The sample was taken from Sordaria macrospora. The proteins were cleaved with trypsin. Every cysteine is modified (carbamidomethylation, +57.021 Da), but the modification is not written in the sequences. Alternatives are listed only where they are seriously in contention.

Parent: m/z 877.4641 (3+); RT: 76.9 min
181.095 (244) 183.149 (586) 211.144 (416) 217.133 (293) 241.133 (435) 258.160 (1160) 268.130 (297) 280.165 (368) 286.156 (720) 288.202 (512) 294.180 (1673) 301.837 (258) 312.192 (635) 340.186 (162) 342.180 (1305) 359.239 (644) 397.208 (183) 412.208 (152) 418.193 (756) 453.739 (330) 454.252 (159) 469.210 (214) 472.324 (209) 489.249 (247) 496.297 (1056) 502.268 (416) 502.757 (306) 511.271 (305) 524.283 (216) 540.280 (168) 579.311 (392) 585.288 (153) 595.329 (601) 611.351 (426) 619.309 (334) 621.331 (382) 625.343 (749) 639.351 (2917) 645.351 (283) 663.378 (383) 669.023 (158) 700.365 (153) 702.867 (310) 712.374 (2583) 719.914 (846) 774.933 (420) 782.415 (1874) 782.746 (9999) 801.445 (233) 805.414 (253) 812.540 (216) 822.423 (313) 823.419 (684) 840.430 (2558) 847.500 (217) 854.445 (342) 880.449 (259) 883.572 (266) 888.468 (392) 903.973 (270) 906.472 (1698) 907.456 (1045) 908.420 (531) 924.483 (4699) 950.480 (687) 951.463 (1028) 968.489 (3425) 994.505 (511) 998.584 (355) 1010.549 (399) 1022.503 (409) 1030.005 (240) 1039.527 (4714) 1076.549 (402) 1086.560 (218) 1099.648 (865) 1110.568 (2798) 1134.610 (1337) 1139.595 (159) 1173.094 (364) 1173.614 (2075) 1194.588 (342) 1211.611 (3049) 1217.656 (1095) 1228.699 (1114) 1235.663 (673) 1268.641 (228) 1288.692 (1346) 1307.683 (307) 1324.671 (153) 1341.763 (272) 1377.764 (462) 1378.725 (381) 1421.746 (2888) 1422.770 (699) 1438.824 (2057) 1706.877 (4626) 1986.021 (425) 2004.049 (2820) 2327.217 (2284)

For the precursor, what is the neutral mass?
2629.370 Da, from (m/z − 1.00728) × 3.

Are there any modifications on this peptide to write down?
Modifications to report: none.

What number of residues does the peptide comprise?
Number of residues: 24.

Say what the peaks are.
288.20 is y2 +LR; 359.24 is y3 +A; 496.30 is y4 +H; 625.34 is y5 +E; 712.37 is y6 +S; 840.43 is y7 +Q; 968.49 is y8 +Q; 1039.53 is y9 +A; 1110.57 is y10 +A; 1211.61 is y11 +T; 1421.75 is y13 +PL; 805.41 is y15(2+) +ST; 1706.88 is y16 +P; 2004.05 is y19 +PTV; 782.42 is y22(3+) +PPF; 286.16 is b2 +WV; 822.42 is y7-H2O; 412.21 is y7-NH3(2+); 950.48 is y8-H2O; 951.46 is y8-NH3; 1022.50 is y9-NH3; 1194.59 is y11-NH3; 702.87 is y13-NH3(2+); 1986.02 is y19-H2O; 2327.22 is y22-H2O; 258.16 is a2; 183.15 is int(PL-CO); 211.14 is int(PL); 294.18 is int(VPP); 312.19 is int(TPL); 342.18 is int(PPF); 540.28 is int(PPFPT); 639.35 is int(PPFPTV)

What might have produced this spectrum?
WVPPFPTVPSTPLTAAQQSEHALR
Confidence: high
Probable second peptide in the scan: TSQPIETDAQLVALLR, 2+, precursor 877.99. Ions: 472.32 is y4; 883.57 is y8; 1099.65 is y10; 1341.76 is y12; 1438.82 is y13